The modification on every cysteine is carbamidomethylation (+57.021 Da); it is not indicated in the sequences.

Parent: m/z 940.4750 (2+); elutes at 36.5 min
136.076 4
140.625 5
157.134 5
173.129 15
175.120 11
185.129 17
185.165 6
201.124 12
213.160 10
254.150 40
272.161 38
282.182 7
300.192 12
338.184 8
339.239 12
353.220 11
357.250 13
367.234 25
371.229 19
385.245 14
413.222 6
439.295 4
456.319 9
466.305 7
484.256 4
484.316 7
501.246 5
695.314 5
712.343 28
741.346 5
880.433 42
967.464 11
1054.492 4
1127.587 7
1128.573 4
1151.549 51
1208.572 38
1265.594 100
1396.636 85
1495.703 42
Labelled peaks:
136.076  Y immonium
157.134  a2
173.129  int SI-CO
175.120  y1
185.129  b2
185.165  int IV-CO
201.124  int SI
213.160  int IV
254.150  b3-H2O
272.161  b3
282.182  int SIV-H2O
300.192  int SIV
338.184  y2
357.250  a4
367.234  b4-H2O
371.229  int ASIV
385.245  b4
456.319  a5
466.305  b5-H2O
484.316  b5
501.246  y3
695.314  y5-NH3
712.343  y5
880.433  y7
967.464  y8
1054.492  y9
1151.549  y10
1208.572  y11
1265.594  y12
1396.636  y13
1495.703  y14
Possible identities: {"LASIVMGGPSSPAPNYYR": "near certain, 99%"}
Mods: none | Elemental formula: C84H130N22O25S | Monoisotopic mass: 1878.9298 Da | Precursor mass error: +3.0 ppm | Backbone bonds with an ion: 14 of 17 | Protein match: Juvenile hormone binding protein (Q94607) | Protein positions: 354-371 | Neutral mass: 1878.935 Da

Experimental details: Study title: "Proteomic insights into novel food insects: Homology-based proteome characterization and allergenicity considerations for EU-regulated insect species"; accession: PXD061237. Experimental condition: material: dried whole insect powder. Cleaved with trypsin. The experiment used Q Exactive HF as its mass spectrometer.